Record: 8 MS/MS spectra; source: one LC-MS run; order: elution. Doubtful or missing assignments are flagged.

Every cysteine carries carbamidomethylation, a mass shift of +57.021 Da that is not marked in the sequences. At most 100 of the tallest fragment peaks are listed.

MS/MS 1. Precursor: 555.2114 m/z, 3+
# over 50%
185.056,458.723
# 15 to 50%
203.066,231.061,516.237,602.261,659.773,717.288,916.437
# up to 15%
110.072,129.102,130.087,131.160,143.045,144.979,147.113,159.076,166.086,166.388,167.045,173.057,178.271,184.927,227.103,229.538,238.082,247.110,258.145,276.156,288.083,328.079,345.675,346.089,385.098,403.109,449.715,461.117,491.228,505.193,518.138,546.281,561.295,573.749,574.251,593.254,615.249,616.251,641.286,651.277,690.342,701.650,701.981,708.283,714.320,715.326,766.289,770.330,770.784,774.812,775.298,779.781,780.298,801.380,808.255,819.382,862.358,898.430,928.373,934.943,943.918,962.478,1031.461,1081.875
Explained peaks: y(7)^2 458.723, b(2) 231.061, y(7) 916.437, a(2) 203.066, y(10)^2 602.261, y(12)^2 717.288, y(11)^2 659.773, y(8)^2 516.237, DDG internal 288.083, y(1)-18 129.102, b(3) 346.089, y(5) 690.342, y(2) 276.156, y(1) 147.113, DDDG internal 403.109, PEEREE internal 770.330, y(12)-18^2 708.283, b(5) 518.138, y(2)-18 258.145, y(9)^2 M+1 574.251, y(9)^2 573.749, y(4) 561.295, y(1)-17 130.087, y(6) 819.382, y(7)-18^2 449.715, y(8) 1031.461, DG internal 173.057, y(6)-18 801.380, y(10)-18^2 593.254, PEERE internal 641.286, y(13)-17^2 766.289, y(7)-18 898.430, b(3)-18 328.079, PE internal 227.103, b(4) 461.117, y(5)^2 345.675
Peptide call: DDDDGDDPEEREEK - firm

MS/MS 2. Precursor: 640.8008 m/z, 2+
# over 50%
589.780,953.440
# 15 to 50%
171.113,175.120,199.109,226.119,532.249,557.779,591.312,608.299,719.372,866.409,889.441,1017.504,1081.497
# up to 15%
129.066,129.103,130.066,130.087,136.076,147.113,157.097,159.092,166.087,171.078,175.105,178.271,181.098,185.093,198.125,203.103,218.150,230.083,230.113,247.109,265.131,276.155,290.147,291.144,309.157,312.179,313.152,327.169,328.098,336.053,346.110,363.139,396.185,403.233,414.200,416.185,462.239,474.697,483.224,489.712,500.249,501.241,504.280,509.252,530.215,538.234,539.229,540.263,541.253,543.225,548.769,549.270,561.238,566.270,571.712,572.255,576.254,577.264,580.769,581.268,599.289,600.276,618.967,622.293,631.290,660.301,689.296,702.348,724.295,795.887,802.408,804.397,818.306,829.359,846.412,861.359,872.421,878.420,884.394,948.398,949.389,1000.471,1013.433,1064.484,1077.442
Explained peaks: y(10)^2 589.780, y(8) 953.440, y(8)-64 889.441, y(10)-64^2 557.779, y(5) 591.312, y(9) 1081.497, a(2) 171.113, y(6) 719.372, y(9)-64 1017.504, y(1) 175.120, y(9)-18^2 532.249, PQ internal 226.119, b(2) 199.109, y(7) 866.409, y(7)-64 802.408, y(4) 504.280, y(3) 403.233, y(9)^2 541.253, y(10)-17^2 581.268, y(2) 290.147, y(6)-17 702.348, b(4) 414.200, y(10)-18^2 580.769, b(3) 327.169, b(3)-18 309.157, y(9)-64^2 509.252, b(2)-18 181.098, b(6) 689.296, b(5) 561.238, PQS internal 313.152, b(5)-18 543.225, PQ-28 internal 198.125, b(4)-18 396.185
Peptide call: TPQSM[+15.9949]QSTLDR isolated at M+1 - firm

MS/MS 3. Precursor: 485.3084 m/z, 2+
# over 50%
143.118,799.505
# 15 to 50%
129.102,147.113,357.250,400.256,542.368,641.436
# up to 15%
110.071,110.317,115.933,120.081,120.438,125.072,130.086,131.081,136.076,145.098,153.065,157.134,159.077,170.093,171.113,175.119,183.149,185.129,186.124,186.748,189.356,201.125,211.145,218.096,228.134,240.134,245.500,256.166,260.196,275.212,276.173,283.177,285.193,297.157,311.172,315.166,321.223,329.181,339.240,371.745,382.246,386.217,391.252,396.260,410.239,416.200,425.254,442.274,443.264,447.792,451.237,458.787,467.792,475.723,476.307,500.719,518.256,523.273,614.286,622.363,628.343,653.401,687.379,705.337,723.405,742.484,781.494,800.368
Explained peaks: a(2) 143.118, y(8) 799.505, y(5) 542.368, y(6) 641.436, y(3) 357.250, y(1)-18 129.102, y(8)^2 400.256, y(1) 147.113, b(2) 171.113, GK internal 186.124, y(8)-18 781.494, y(8)-18^2 391.252, y(1)-17 130.086, y(7) 742.484, b(3) 228.134, prec-18^2 476.307, b(4)-18 311.172, b(4) 329.181, y(7)^2 371.745, b(5)-18 410.239, VGKP internal 382.246, VGK internal 285.193, y(3)-18 339.240, GTVG internal 315.166, y(6)^2 321.223, GT-28 internal 131.081, y(9)-18^2 447.792, GKP internal 283.177, GKPI internal 396.260, y(2) 260.196, PI-28 internal 183.149, GT internal 159.077, PI internal 211.145, TV internal 201.125
Peptide call: GIGTVGKPIK - firm

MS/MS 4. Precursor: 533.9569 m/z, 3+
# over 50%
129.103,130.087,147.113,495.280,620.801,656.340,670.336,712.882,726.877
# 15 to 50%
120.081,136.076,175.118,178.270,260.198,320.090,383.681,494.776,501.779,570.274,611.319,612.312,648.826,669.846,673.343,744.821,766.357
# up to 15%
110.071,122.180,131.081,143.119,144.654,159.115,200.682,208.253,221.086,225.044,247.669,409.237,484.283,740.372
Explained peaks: b(12)^2 726.877, b(11)^2 670.336, y(1)-18 129.103, y(1) 147.113, y(12)^3 495.280, b(10)^2 620.801, y(1)-17 130.087, y(8)^2 494.776, b(5) 611.319, y(2) 260.198, b(9)^2 570.274
Peptide call: DRIPEERNETVLK isolated at M+1 - firm

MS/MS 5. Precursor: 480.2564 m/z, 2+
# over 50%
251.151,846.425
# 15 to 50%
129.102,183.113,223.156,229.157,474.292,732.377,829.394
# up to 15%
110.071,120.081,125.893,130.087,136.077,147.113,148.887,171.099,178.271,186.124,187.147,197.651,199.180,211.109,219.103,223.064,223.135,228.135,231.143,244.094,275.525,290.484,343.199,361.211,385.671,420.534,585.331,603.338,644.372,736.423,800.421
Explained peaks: y(7) 846.425, y(6) 732.377, y(7)-17 829.394, y(1)-18 129.102, y(4) 474.292, y(2)-17 229.157, y(5) 603.338, y(1) 147.113, NE internal 244.094, y(3) 361.211, y(3)-18 343.199, b(2) 228.135, y(5)-18 585.331, b(2)-17 211.109, y(1)-17 130.087
Peptide call: INEEIS[+27.9949]VK - good

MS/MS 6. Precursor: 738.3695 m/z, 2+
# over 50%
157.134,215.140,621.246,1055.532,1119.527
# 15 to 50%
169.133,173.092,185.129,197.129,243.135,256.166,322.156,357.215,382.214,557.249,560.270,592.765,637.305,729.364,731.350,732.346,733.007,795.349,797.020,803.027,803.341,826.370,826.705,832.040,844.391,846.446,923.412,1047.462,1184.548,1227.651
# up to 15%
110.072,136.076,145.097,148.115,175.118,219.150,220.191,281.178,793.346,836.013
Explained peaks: y(9) 1119.527, y(4)-18 621.246, a(2) 157.134, b(3) 256.166, b(2) 185.129, y(7) 923.412, y(9)^2 560.270, y(6) 795.349, b(4) 357.215, y(11)-18^2 637.305, PV-28 internal 169.133, prec-18^2 729.364, AT internal 173.092, PV internal 197.129, AT-28 internal 145.097, y(1) 175.118
Peptide call: AIATPVQGVWDM[+31.9898]R - tentative; else AIATPVQGVW[+31.9898]DMR - tentative
Positional isomers that this scan does not fully resolve.

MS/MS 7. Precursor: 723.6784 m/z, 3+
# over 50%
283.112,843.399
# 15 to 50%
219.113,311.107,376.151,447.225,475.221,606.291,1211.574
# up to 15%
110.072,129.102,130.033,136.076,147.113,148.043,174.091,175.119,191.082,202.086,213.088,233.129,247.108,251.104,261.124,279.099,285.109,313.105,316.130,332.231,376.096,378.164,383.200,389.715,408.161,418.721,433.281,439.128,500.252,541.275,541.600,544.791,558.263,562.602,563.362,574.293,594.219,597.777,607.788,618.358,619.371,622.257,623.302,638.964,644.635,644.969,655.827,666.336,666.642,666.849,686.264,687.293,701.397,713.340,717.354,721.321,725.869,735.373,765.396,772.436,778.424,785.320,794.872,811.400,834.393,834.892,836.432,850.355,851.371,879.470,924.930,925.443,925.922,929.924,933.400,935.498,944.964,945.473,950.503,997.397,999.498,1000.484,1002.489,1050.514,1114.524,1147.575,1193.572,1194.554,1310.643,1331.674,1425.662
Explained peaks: imm. Y 136.076, y(6) 778.424, y(15)^2 M+1 945.473, b(7) 933.400, y(11)^2 666.336, b(2) 279.099, y(11) 1331.674, y(16)^2 1002.489, y(8) 950.503, y(15)^2 944.964, imm. H 110.072, y(6)^2 389.715, y(12)-18^2 725.869, y(7) 879.470, y(1) 175.119, b(3) 439.128, b(14)^2 851.371, a(2) 251.104
Peptide call: YDCFLHPFHATPNTYKR isolated at M+2 - fair

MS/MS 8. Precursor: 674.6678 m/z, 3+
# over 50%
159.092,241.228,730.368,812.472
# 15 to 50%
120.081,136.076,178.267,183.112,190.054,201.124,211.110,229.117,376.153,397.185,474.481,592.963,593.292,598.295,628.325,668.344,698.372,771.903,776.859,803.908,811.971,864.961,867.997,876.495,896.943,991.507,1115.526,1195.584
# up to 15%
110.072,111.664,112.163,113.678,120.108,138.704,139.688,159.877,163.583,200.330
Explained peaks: imm. W 159.092, y(12)^2 730.368, y(14)^2 896.943, y(13)-64^2 771.903, a(2) 201.124, y(13)^2 803.908, y(10)^2 628.325, y(12)-64^2 698.372, y(14)^3 598.295, imm. F 120.081, b(3)-18 397.185, b(2) 229.117, b(2)-18 211.110, imm. H 110.072
Peptide call: EVWFGFHQSVRPAM[+15.9949]WK isolated at M+1 - good

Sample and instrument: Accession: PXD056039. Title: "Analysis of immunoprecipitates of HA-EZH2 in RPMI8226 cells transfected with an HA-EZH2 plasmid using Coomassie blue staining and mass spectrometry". Sample organism: Homo sapiens. Experimental condition: strain: RPMI8226; material: myeloma cell line immunoprecipitate; genotype: transfected with HA-EZH2 plasmid; treatment: anti-HA immunoprecipitation (bait HA-EZH2); extract: anti-HA immunoprecipitate, SDS-PAGE gel band, trypsin digest. Enzyme: trypsin. Mass spectrometer LTQ Orbitrap, fragmentation HCD.